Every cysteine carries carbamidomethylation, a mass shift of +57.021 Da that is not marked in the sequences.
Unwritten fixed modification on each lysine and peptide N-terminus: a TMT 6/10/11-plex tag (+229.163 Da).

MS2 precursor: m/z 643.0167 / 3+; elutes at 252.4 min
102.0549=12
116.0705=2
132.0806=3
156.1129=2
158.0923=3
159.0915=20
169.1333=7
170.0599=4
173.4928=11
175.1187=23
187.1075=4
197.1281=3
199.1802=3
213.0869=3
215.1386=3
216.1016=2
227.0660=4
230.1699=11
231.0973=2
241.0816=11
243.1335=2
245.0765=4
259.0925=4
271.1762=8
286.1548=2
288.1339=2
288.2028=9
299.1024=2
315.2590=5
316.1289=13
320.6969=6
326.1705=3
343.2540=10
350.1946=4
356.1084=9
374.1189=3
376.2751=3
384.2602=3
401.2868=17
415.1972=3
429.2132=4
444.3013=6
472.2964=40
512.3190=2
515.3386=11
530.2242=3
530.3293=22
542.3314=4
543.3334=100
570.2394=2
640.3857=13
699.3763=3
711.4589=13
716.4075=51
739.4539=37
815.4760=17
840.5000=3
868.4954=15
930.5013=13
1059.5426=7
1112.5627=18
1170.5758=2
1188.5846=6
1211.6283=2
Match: LEAPVEEDVWEILR
Chance of being right: 0.99
Precursor mass error: -1.0 ppm
Matched intensity: 92%
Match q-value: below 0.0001
Observed mass: 1926.028 Da
Residues whose order the peaks leave open: none
Fragment assignments: 175.1187 y1; 288.2028 y2; 401.2868 y3; 530.3293 y4; 716.4075 y5; 815.4760 y6; 930.5013 y7; 1059.5426 y8; 1188.5846 y9; 343.2540 b1; 472.2964 b2; 543.3334 b3; 640.3857 b4; 739.4539 b5; 868.4954 b6; 1112.5627 b8; 1211.6283 b9; 158.0923 y1-17; 271.1762 y2-17; 384.2602 y3-17; 512.3190 y4-18; 699.3763 y5-17; 350.1946 y5-17^2+; 1170.5758 y9-18; 315.2590 a1; 444.3013 a2; 515.3386 a3; 711.4589 a5; 840.5000 a6; 169.1333 internal-PV-28; 197.1281 internal-PV; 215.1386 internal-EI-28; 227.0660 internal-ED-18; 231.0973 internal-EE-28; 241.0816 internal-EE-18; 243.1335 internal-EI; 245.0765 internal-ED; 259.0925 internal-EE; 286.1548 internal-VW; 288.1339 internal-WE-28; 316.1289 internal-WE; 326.1705 internal-PVE; 356.1084 internal-EED-18; 374.1189 internal-EED; 415.1972 internal-VWE; 429.2132 internal-WEI; 530.2242 internal-EDVW; 570.2394 internal-PVEED; 102.0549 E immonium; 159.0915 W immonium; 230.1699 tag ion

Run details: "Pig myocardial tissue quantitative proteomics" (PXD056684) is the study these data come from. Organism: Sus scrofa domesticus. The sample: strain: Large White; material: myocardial tissue. Cleavage enzyme: trypsin. Spectra were acquired by HCD fragmentation; the instrument was Orbitrap Fusion.